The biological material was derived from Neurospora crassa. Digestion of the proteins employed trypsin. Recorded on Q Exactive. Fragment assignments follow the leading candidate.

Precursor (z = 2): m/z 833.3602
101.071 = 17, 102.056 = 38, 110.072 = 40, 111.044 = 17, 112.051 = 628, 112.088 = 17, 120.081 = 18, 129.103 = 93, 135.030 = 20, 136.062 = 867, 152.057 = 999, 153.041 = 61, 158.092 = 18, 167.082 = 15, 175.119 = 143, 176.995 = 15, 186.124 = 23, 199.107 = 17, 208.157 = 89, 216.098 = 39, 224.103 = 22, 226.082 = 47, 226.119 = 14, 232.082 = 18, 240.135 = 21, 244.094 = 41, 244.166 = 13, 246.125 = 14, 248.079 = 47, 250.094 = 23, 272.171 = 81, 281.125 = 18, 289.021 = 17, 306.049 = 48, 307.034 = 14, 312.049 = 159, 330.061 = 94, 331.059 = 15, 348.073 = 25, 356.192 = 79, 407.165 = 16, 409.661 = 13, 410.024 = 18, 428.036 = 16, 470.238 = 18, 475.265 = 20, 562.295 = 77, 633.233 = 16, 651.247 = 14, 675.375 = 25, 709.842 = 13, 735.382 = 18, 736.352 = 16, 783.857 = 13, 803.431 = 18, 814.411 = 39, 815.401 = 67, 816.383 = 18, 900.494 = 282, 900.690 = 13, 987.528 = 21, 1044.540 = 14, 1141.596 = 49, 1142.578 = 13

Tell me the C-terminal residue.
Arginine, R.

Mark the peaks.
175.119 y1 +R; 475.265 y4 +TAQ; 562.295 y5 +S; 675.375 y6 +L; 803.431 y7 +Q; 900.494 y8 +P; 987.528 y9 +S; 1044.540 y10 +G; 1141.596 y11 +P; 244.094 b2 +NE; 158.092 y1-NH3; 226.082 b2-H2O; 216.098 a2; 101.071 imm. Q; 102.056 imm. E; 112.088 imm. R-NH3

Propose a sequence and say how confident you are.
1. NEGS[Phospho]GPGSPQLSTAQR | 0.90

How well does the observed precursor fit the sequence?
The calculated value is m/z 833.3650, and the resulting error is -5.8 ppm.

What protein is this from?
TATA element modulatory factor 1 TATA binding domain-containing protein (NCU02968, Q1K951), residues 647 to 662.

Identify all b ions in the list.
b2.